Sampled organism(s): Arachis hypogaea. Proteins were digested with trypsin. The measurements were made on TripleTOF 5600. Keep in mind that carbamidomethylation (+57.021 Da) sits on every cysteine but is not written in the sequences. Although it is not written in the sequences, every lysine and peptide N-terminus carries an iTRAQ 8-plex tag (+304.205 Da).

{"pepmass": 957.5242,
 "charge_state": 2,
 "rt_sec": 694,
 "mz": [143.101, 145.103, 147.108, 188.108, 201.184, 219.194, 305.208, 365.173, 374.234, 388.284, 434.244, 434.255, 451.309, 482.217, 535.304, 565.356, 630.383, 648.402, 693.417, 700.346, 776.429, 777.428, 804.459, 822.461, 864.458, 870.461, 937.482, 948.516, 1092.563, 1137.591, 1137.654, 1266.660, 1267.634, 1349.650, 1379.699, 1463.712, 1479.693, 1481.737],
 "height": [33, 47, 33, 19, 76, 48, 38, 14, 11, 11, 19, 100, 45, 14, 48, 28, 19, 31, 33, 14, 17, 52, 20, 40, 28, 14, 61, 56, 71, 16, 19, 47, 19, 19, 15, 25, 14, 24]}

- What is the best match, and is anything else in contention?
  ETIESIDEQNK, probability 0.99

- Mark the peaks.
  565.356 = y2, 693.417 = y3, 822.461 = y4, 937.482 = y5, 1137.591 = y7, 1266.660 = y8, 434.255 = b1, 535.304 = b2, 777.428 = b4, 864.458 = b5, 1092.563 = b7, 1349.650 = b9, 1463.712 = b10, 804.459 = y4-H2O, 630.383 = b3-H2O, 948.516 = precursor-H2O 2+

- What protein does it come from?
  Bet v I/Major latex protein domain-containing protein (Ahy_B08g090255, A0A444XZY2), residues 72 to 82 (shared; other genes: 1).

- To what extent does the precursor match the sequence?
  The calculated value is m/z 957.5174, and the resulting error is +7.1 ppm.

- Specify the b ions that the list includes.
  b1, b2, b4, b5, b7, b9 and b10.

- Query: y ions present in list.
  y2, y3, y4, y5, y7 and y8.